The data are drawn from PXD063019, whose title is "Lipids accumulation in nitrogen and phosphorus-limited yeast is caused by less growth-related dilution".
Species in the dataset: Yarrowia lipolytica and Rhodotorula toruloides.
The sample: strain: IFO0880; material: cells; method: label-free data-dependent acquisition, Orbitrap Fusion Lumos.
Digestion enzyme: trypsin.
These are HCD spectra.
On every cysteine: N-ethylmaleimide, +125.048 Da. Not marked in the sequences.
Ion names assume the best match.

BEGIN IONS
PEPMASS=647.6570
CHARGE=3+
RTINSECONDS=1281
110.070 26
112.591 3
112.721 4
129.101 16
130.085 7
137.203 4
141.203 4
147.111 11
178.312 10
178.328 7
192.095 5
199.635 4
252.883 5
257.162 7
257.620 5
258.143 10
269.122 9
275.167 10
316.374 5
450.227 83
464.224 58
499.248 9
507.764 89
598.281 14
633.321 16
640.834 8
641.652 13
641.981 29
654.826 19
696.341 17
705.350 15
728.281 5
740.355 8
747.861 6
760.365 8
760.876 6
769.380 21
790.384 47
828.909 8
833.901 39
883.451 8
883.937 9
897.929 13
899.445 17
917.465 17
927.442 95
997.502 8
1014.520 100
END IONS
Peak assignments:
y1 +K: 147.11
y2 +Q: 275.17
y5 +TQE: 633.32
y8 +GNL: 917.47
y9 +P: 1014.52
y9++: 507.76
y15++: 828.91
b8: 790.38
b9 +H: 927.44
b9++: 464.22
b12++ +PGN: 598.28
b13++ +L: 654.83
b14++ +T: 705.35
b15++ +Q: 769.38
b16++ +E: 833.90
b17++ +Q: 897.93
y1-H2O: 129.10
y1-NH3: 130.09
y2-H2O: 257.16
y2-NH3: 258.14
y8-H2O++: 450.23
y9-NH3: 997.50
y9-NH3++: 499.25
b14-H2O++: 696.34
b15-H2O++: 760.37
a9: 899.45
p-H2O+++: 641.65
p-NH3+++: 641.98
PGN internal: 269.12
Imm-H: 110.07
Ranking:
1. AGRYPTSGHPGNLTQEQK	0.99
Elemental formula: C82H129N27O28 | Calculated mass: 1939.9500 Da | Precursor mass error: -0.4 ppm | Intensity explained: 89% | Bond coverage: 10 of 17 | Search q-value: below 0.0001 | Neutral mass: 1939.949 Da | Cleavage: one end was not made by the enzyme